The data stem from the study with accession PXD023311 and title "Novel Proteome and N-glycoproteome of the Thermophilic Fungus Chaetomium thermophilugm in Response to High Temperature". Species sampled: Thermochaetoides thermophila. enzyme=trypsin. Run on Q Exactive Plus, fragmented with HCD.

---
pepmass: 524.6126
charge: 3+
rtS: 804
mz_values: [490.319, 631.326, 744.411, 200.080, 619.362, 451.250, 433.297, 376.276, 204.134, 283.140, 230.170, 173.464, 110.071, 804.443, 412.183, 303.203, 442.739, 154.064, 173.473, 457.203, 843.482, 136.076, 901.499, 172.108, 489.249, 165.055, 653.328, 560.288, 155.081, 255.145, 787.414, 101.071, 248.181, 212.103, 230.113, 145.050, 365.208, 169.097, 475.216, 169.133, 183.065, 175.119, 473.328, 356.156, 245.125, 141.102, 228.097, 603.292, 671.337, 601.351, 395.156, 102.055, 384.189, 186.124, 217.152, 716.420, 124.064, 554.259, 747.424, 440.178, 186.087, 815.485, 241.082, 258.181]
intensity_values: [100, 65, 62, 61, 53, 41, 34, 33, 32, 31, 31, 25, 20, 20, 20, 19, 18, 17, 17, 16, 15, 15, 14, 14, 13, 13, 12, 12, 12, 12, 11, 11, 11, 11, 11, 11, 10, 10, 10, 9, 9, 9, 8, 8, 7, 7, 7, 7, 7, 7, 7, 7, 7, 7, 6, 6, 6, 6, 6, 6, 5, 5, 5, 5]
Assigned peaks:
m/z 376.28: y1 +K[+229.1629]
m/z 433.30: y2 +G
m/z 217.15: y2^2
m/z 490.32: y3 +G
m/z 619.36: y4 +E
m/z 747.42: y5 +Q
m/z 804.44: y6 +G
m/z 901.50: y7 +P
m/z 451.25: y7^2
m/z 475.22: b5
m/z 671.34: b7 +PV
m/z 601.35: y4-H2O
m/z 365.21: y5-H2O^2
m/z 787.41: y6-NH3
m/z 442.74: y7-NH3^2
m/z 228.10: b3-H2O
m/z 356.16: b4-H2O
m/z 457.20: b5-H2O
m/z 554.26: b6-H2O
m/z 653.33: b7-H2O
m/z 283.14: PGQ internal
m/z 412.18: PGQE internal
m/z 101.07: imm Q
m/z 102.06: imm E
m/z 230.17: intact tag
Proposed peptide: SGTQTPVPGQEGGK[+229.1629]
P(correct): 0.99
Mods: a TMT 6/10/11-plex tag on K14
Molecular formula: C63[13C]4H111N18[15N]O24
Monoisotopic mass: 1570.8154 Da
Explained intensity: 47%
Backbone bonds with an ion: 8 of 13
Organism: Chaetomium thermophilum
Measured neutral mass: 1570.816 Da
Order taken from the database: S1-T5, P6-V7